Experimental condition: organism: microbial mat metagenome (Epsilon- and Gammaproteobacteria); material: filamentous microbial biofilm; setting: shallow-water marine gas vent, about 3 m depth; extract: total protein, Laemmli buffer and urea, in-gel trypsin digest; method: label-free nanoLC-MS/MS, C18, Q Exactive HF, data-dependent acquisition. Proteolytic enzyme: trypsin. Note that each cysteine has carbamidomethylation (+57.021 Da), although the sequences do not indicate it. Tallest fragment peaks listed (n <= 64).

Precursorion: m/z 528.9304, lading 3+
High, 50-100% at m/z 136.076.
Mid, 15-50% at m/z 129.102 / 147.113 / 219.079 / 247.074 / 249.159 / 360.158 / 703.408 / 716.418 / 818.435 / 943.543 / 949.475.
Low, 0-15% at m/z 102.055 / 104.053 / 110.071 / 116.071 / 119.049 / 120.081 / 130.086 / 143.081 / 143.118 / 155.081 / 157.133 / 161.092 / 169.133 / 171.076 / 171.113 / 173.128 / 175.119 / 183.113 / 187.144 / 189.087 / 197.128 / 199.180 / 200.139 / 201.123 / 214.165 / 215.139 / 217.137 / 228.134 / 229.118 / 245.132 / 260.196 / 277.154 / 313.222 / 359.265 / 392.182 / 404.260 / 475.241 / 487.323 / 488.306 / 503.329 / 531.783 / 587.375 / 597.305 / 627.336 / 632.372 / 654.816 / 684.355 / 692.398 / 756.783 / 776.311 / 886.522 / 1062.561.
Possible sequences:
- YLDMIMDAEVTKR, very high
PTMs: none
Theoretical neutral mass: 1583.7688 Da
Precursor error: +0.4 ppm
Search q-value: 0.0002
Assignments:
Imm-E 102.055
Imm-M 104.053
Imm-Y 136.076
int. VT-CO 173.128
y1 175.119
int. VT-H2O 183.113
int. VT 201.123
int. MI-CO 217.137
int. DM-CO 219.079
int. LD 229.118
int. MI 245.132
int. DM 247.074
a2 249.159
b2 277.154
int. LDM 360.158
b3 392.182
y3 404.260
y8++ 475.241
y4 503.329
y9++ 531.783
y10++ 597.305
y5 632.372
y11++ 654.816
y6 703.408
y7 818.435
y8 949.475
y9 1062.561